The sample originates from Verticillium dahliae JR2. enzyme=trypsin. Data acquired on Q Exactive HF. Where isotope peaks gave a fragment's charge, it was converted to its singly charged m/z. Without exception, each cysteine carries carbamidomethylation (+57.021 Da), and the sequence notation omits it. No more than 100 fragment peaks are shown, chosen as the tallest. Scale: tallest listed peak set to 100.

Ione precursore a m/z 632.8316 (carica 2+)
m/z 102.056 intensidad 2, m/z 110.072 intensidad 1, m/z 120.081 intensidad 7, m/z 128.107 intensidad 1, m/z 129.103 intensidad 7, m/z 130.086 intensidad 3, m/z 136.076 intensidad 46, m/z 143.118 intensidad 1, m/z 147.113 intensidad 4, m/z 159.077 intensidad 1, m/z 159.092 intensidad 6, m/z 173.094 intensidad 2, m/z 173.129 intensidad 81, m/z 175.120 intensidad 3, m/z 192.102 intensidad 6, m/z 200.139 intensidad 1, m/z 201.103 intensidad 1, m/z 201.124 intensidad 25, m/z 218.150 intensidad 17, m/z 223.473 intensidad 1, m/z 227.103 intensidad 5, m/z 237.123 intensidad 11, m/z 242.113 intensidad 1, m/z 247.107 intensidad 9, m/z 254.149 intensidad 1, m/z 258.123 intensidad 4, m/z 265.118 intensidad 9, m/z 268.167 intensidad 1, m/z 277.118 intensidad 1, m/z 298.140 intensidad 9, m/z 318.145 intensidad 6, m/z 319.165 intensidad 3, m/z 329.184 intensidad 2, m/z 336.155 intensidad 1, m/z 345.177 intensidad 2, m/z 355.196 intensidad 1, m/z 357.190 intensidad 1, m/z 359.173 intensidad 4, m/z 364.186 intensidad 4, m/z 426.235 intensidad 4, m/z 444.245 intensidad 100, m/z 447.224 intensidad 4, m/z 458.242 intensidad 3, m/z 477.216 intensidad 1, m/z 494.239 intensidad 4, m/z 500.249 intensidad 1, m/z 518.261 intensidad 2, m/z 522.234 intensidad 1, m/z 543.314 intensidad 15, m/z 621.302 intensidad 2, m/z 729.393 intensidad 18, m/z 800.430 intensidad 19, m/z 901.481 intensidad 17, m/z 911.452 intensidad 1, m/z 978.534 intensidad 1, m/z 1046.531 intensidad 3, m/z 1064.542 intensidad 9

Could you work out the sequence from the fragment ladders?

At charge 2+, a precursor m/z of 632.8316 gives a neutral mass of 1263.649 Da.

y series, C-terminal residue first, counted from water plus a proton (19.018):
y1 147.113: +128.095 = K
y2 218.150: +71.037 = A
y4 444.245: +226.095 = a mass that would fit E + P
y5 543.314: +99.069 = V
y6 729.393: +186.079 = W
y7 800.430: +71.037 = A
y8 901.481: +101.051 = T
y9 1064.542: +163.061 = Y
Spacing between the final y ion and MH+: 200.11 = a mass that would fit L/I + S, or T + V

b ladder (N-terminus first), start = proton (1.007):
b2 201.124: +200.117 = a mass that would fit L/I + S, or T + V
b3 364.186: +163.062 = Y

Sequence with mass gaps: [gap 200.117]YTAWV[gap 226.095]AK.

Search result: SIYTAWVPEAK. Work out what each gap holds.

Gap 200.117 -> SI (200.116)
Gap 226.095 -> PE (226.095)
The peptide's calculated mass is 1263.650 Da.

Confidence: almost certain
Fragment annotation:
444.245  y4
173.129  a2
136.076  imm(Y)
201.124  b2
800.430  y7
729.393  y6
218.150  y2
901.481  y8
543.314  y5
237.123  int YT-CO
298.140  int PEA
247.107  int YT-H2O
265.118  int YT
1064.542  y9
129.103  y1-H2O
159.092  imm(W)
318.145  int YTA-H2O
227.103  int PE
426.235  y4-H2O
359.173  int TAW
258.123  int AW
147.113  y1
447.224  b4-H2O
364.186  b3
130.086  y1-NH3
458.242  int TAWV
1046.531  y9-H2O
518.261  b5-H2O
173.094  int TA
102.056  imm(E)
329.184  y3-H2O
522.234  int YTAW
336.155  int YTA
200.139  y2-H2O
357.190  int AWV